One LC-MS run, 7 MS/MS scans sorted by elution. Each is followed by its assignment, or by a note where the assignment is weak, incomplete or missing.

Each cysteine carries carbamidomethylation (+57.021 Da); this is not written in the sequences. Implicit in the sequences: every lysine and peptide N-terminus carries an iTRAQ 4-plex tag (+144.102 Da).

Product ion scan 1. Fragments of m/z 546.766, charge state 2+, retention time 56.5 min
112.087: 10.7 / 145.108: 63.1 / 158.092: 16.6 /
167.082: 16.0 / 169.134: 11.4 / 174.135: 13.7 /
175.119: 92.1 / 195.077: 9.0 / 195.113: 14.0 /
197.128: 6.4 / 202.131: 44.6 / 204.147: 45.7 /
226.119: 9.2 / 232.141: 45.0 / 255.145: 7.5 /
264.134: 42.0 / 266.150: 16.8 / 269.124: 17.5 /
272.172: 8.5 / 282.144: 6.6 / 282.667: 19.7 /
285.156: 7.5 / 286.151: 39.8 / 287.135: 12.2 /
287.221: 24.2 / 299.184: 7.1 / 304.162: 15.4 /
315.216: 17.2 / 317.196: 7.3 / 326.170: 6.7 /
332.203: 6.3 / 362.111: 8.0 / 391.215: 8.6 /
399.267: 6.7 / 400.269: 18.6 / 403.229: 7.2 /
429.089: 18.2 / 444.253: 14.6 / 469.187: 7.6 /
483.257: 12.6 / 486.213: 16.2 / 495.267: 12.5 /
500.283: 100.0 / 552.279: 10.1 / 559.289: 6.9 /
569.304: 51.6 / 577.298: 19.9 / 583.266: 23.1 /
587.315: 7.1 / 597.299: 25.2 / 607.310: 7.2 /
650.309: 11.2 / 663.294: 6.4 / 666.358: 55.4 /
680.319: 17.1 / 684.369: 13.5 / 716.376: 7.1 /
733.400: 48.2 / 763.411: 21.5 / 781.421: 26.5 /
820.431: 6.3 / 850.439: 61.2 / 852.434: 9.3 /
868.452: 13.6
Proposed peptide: unidentified

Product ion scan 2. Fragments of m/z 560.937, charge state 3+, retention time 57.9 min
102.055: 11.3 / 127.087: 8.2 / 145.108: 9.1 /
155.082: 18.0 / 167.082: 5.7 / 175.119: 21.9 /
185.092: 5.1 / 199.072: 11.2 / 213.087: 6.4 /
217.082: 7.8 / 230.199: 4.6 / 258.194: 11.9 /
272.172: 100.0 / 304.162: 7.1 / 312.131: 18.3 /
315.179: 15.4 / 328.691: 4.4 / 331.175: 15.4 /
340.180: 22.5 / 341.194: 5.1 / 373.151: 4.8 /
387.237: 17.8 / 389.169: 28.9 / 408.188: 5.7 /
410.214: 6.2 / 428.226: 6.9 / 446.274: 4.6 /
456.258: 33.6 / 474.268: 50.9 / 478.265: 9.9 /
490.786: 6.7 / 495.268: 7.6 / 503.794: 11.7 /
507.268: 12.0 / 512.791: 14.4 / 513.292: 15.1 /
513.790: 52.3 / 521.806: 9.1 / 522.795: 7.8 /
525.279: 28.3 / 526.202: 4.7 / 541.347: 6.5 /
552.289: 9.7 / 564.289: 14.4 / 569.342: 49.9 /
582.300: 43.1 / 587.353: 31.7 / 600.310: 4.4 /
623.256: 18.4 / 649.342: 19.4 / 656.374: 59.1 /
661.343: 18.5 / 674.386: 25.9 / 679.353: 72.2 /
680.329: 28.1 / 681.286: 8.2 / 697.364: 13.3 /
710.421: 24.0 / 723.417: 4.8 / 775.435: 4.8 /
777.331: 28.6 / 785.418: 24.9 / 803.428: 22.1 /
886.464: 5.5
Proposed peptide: LESLSETPGPSS[Phospho]PR
Probability: 95%
Runners-up: none in contention
Explained intensity: 69% | Source protein: Rho guanine nucleotide exchange factor 5 (ARHGEF5, Q12774) | Protein's organism: Homo sapiens
Annotated peaks: 175.119 is y1 +R; 272.172 is y2 +P; 526.202 is y4 +SS[Phospho]; 623.256 is y5 +P; 312.131 is y5²⁺; 777.331 is y7 +PG; 389.169 is y7²⁺; 258.194 is b1 +L; 387.237 is b2 +E; 474.268 is b3 +S; 587.353 is b4 +L; 674.386 is b5 +S; 803.428 is b6 +E; 341.194 is y3-H3PO4; 428.226 is y4-H3PO4; 525.279 is y5-H3PO4; 582.300 is y6-H3PO4; 679.353 is y7-H3PO4; 340.180 is y7-H3PO4²⁺; 456.258 is b3-H2O; 569.342 is b4-H2O; 656.374 is b5-H2O; 785.418 is b6-H2O; 886.464 is b7-H2O; 230.199 is a1; 446.274 is a3; 775.435 is a6; 127.087 is internal PG-CO; 155.082 is internal PG; 167.082 is internal PS-H2O; 185.092 is internal PS; 199.072 is internal ES-H2O; 217.082 is internal ES; 102.055 is imm E; 145.108 is intact tag

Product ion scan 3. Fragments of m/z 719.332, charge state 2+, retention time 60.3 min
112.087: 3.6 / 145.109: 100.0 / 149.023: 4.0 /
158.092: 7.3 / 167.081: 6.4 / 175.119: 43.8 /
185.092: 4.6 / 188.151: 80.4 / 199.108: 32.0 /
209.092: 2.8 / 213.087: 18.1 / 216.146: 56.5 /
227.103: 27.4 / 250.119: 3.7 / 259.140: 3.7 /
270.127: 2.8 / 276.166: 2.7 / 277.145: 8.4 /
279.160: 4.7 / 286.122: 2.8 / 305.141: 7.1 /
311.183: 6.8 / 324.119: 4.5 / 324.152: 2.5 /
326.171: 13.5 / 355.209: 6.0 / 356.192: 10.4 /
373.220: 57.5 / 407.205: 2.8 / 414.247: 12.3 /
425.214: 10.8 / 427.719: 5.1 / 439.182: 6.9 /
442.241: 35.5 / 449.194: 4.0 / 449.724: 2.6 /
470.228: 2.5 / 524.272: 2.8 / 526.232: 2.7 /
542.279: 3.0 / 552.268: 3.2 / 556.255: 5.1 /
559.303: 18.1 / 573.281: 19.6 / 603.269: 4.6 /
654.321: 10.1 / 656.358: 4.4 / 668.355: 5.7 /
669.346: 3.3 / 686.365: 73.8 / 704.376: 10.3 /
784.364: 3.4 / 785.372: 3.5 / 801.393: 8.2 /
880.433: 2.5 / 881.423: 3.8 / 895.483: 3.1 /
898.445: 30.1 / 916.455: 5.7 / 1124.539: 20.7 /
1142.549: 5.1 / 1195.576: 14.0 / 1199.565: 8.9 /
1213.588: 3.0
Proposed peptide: APEPDLMS[Phospho]PTR
Probability: 99%
Runners-up: none in contention
Explained intensity: 79% | Source protein: Dedicator of cytokinesis protein 5 (DOCK5, Q9H7D0) | Protein's organism: Homo sapiens
Annotated peaks: 175.119 is y1 +R; 276.166 is y2 +T; 373.220 is y3 +P; 216.146 is b1 +A; 442.241 is b3 +PE; 654.321 is b5 +PD; 898.445 is b7 +LM; 158.092 is y1-NH3; 259.140 is y2-NH3; 355.209 is y3-H2O; 356.192 is y3-NH3; 573.281 is y5-H3PO4; 686.365 is y6-H3PO4; 801.393 is y7-H3PO4; 449.724 is y8-H3PO4²⁺; 1124.539 is y10-H3PO4; 880.433 is b7-H2O; 188.151 is a1; 414.247 is a3; 185.092 is internal PD-CO; 199.108 is internal PT; 209.092 is internal PE-H2O; 213.087 is internal PD; 227.103 is internal PE; 324.152 is internal PEP; 326.171 is internal PDL; 439.182 is internal PEPD; 552.268 is internal PEPDL; 112.087 is imm R-NH3; 145.109 is intact tag

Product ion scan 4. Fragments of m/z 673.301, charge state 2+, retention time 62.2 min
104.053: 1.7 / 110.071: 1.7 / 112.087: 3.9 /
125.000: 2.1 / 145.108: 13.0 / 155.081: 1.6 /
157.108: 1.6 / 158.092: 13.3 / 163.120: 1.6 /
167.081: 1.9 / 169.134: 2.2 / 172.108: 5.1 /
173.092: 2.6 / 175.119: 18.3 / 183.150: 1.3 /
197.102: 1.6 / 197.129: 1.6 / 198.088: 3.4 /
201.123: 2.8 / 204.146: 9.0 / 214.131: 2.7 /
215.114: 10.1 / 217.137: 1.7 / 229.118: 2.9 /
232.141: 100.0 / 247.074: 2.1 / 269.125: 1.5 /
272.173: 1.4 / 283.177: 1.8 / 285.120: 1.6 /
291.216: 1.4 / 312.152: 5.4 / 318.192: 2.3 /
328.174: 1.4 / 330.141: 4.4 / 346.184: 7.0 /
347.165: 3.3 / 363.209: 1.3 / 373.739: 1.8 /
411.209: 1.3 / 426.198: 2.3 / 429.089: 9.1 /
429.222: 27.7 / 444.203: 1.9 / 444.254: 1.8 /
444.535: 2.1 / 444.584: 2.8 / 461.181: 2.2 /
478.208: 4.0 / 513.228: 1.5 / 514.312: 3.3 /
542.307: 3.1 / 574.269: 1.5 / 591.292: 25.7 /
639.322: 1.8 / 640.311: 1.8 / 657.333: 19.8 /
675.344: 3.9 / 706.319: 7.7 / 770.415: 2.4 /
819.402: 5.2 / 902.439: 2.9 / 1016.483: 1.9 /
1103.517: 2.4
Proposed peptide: SNT[Phospho]LDIMDGR
Probability: 95%
Runners-up: none in contention
Explained intensity: 79% | Source protein: Protein furry homolog-like (FRYL, O94915) | Protein's organism: Homo sapiens
Annotated peaks: 175.119 is y1 +R; 347.165 is y3 +DG; 478.208 is y4 +M; 591.292 is y5 +I; 706.319 is y6 +D; 819.402 is y7 +L; 232.141 is b1 +S; 346.184 is b2 +N; 157.108 is y1-H2O; 158.092 is y1-NH3; 214.131 is y2-H2O; 215.114 is y2-NH3; 330.141 is y3-NH3; 461.181 is y4-NH3; 574.269 is y5-NH3; 902.439 is y8-H3PO4; 328.174 is b2-H2O; 429.222 is b3-H3PO4; 542.307 is b4-H3PO4; 657.333 is b5-H3PO4; 770.415 is b6-H3PO4; 1016.483 is b8-H3PO4; 204.146 is a1; 318.192 is a2; 201.123 is internal LD-CO; 229.118 is internal LD; 247.074 is internal MD; 104.053 is imm M; 112.087 is imm R-NH3; 145.108 is intact tag

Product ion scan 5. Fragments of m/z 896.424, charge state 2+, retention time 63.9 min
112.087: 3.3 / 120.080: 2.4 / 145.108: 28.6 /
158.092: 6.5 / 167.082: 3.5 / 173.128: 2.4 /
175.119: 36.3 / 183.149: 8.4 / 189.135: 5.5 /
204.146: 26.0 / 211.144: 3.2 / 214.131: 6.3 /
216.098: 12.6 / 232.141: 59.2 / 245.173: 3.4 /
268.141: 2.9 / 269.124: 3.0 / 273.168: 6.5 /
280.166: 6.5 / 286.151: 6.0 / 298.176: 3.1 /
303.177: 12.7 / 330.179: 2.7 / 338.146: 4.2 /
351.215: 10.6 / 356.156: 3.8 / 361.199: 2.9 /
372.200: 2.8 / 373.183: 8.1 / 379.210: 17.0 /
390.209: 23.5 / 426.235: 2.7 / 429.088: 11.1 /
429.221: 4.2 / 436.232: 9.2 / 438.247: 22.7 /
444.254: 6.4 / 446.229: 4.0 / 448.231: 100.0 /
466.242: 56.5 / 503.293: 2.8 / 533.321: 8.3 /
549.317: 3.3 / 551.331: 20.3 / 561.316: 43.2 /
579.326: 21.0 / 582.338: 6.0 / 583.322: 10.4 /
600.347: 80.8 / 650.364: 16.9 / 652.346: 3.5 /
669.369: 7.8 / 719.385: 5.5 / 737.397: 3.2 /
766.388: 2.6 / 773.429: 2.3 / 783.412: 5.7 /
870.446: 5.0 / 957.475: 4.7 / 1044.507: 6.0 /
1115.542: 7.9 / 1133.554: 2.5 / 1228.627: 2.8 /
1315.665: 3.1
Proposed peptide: SFSLASSSNS[Phospho]PISQR
Probability: 98%
Runners-up: none in contention
Explained intensity: 88% | Source protein: Oxysterol-binding protein-related protein 11 (OSBPL11, Q9BXB4) | Protein's organism: Homo sapiens
Annotated peaks: 175.119 is y1 +R; 303.177 is y2 +Q; 390.209 is y3 +S; 503.293 is y4 +I; 600.347 is y5 +P; 232.141 is b1 +S; 379.210 is b2 +F; 466.242 is b3 +S; 579.326 is b4 +L; 650.364 is b5 +A; 737.397 is b6 +S; 158.092 is y1-NH3; 286.151 is y2-NH3; 372.200 is y3-H2O; 373.183 is y3-NH3; 582.338 is y5-H2O; 583.322 is y5-NH3; 669.369 is y6-H3PO4; 783.412 is y7-H3PO4; 870.446 is y8-H3PO4; 957.475 is y9-H3PO4; 1044.507 is y10-H3PO4; 1115.542 is y11-H3PO4; 1228.627 is y12-H3PO4; 1315.665 is y13-H3PO4; 361.199 is b2-H2O; 448.231 is b3-H2O; 561.316 is b4-H2O; 719.385 is b6-H2O; 204.146 is a1; 351.215 is a2; 438.247 is a3; 551.331 is a4; 183.149 is internal PI-CO; 211.144 is internal PI; 216.098 is internal SQ; 280.166 is internal PIS-H2O; 298.176 is internal PIS; 426.235 is internal PISQ; 112.087 is imm R-NH3; 120.080 is imm F; 145.108 is intact tag

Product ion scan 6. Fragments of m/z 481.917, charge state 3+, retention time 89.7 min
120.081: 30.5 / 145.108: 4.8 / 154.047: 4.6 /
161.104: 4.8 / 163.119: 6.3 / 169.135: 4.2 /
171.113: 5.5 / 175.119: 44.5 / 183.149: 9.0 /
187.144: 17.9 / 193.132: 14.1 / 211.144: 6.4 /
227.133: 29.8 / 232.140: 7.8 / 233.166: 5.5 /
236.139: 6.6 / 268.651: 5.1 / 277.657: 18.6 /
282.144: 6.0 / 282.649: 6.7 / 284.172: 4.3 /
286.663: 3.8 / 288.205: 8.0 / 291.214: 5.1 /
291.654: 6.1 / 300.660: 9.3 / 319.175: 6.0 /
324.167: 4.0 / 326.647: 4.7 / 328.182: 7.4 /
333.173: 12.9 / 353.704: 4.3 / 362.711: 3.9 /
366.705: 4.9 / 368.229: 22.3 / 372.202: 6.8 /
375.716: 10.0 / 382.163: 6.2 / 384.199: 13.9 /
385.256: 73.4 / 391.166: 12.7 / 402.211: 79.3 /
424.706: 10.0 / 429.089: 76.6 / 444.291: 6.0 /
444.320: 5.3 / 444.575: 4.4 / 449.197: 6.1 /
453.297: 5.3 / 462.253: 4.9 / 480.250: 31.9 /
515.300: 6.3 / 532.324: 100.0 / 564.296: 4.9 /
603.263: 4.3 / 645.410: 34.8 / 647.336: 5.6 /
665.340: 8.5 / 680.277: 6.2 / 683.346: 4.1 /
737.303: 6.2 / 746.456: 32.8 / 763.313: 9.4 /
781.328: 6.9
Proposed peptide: SST[Phospho]PTTIFPIR
Probability: 90%
Runners-up: none in contention
Explained intensity: 53% | Source protein: THO complex subunit 6 (THOC6, Q86W42) | Protein's organism: Homo sapiens
Annotated peaks: 175.119 is y1 +R; 288.205 is y2 +I; 385.256 is y3 +P; 193.132 is y3²⁺; 532.324 is y4 +F; 645.410 is y5 +I; 746.456 is y6 +T; 232.140 is b1 +S; 319.175 is b2 +S; 368.229 is y3-NH3; 515.300 is y4-NH3; 402.211 is b3-H3PO4; 680.277 is b5-H2O; 781.328 is b6-H2O; 183.149 is internal PI-CO; 211.144 is internal PI; 120.081 is imm F; 145.108 is intact tag

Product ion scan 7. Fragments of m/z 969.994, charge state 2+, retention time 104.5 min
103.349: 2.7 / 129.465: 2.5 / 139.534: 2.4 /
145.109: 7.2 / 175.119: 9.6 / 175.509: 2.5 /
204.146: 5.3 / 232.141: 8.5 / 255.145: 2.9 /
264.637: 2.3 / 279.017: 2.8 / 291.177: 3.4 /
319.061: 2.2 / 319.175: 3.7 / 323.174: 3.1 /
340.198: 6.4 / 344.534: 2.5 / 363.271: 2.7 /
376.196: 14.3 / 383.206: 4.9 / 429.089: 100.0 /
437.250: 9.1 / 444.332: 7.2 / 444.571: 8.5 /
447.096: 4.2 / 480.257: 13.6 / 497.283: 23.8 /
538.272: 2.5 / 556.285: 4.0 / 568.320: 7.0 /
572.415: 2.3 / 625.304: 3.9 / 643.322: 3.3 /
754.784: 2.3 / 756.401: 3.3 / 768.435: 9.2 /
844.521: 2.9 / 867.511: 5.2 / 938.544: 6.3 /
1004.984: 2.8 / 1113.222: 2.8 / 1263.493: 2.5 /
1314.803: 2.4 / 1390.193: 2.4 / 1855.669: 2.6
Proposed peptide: SSGPT[Phospho]SLFAVTVAPPGAR
Probability: 60%
Runners-up: SSGPTS[Phospho]LFAVTVAPPGAR (35%)
Source protein: Heterogeneous nuclear ribonucleoprotein U (HNRNPU, Q00839) | Protein's organism: Homo sapiens
Annotated peaks (first sequence): 175.119 is y1 +R; 497.283 is y5; 568.320 is y6 +A; 768.435 is y8 +TV; 867.511 is y9 +V; 938.544 is y10 +A; 232.141 is b1 +S; 319.175 is b2 +S; 376.196 is b3 +G; 383.206 is y4-NH3; 480.257 is y5-NH3; 556.285 is b5-H3PO4; 643.322 is b6-H3PO4; 756.401 is b7-H3PO4; 204.146 is a1; 291.177 is a2; 323.174 is internal APPG; 145.109 is intact tag

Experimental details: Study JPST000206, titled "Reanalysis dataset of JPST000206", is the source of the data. The sample under study is from Homo sapiens. Conditions of this sample: strain: HCT116; material: cells; extract: IMAC phosphopeptide enrichment; itraq mix: metastatic clone (116, 117) and non-metastatic parent clone (114, 115). The protease used was trypsin. These spectra were measured on LTQ Orbitrap Velos.